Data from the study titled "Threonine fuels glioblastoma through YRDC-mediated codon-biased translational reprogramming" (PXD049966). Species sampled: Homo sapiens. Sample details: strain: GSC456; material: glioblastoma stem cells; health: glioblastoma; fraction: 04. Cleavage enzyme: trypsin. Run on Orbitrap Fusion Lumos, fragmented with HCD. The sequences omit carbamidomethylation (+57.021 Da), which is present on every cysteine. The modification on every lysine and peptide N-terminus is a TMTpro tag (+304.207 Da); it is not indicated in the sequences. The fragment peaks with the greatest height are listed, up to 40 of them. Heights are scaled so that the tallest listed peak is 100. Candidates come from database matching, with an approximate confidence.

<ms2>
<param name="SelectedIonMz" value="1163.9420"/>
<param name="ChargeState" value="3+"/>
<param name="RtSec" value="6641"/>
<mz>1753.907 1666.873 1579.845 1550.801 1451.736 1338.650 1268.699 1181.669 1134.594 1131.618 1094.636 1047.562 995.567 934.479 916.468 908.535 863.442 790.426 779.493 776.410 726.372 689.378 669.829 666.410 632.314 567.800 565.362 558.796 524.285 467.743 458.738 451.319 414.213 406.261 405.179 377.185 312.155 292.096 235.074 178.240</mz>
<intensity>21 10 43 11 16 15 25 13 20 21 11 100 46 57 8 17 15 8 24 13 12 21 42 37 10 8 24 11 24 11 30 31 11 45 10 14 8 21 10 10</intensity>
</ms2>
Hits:
  TPGESSAISM[Oxidation]GIVSVSSPDVSSVSELTNK (secure, 99%)
Molecular formula: C135[13C]14H251N33[15N]4O55S | Monoisotopic mass: 3488.8053 Da | Bonds covered: 22 of 28 | From protein: E3 ubiquitin-protein ligase HECTD1 (HECTD1, Q9ULT8) | Position in protein: 1472-1500 | Taxon: Homo sapiens | Observed mass: 3488.804 Da
Assignments:
| m/z | ion |
|---|---|
| 1047.56 | b8 |
| 934.48 | b7 |
| 995.57 | y6 |
| 406.26 | b1 |
| 1579.85 | y12 |
| 666.41 | y3 |
| 451.32 | y1 |
| 1268.70 | y9 |
| 779.49 | y4 |
| 565.36 | y2 |
| 689.38 | b4 |
| 1753.91 | y14 |
| 292.10 | int SM[Oxidation]G |
| 1134.59 | b9 |
| 908.54 | y5 |
| 1451.74 | b12 |
| 863.44 | b6 |
| 1338.65 | b11 |
| 1181.67 | y8 |
| 776.41 | b5 |
| 1094.64 | y7 |
| 1550.80 | b13 |
| 235.07 | int SM[Oxidation] |
| 1666.87 | y13 |
| 405.18 | int ISM[Oxidation]G |
| 312.16 | int PDV |
| 790.43 | y12 2+ |
| 916.47 | b7-H2O |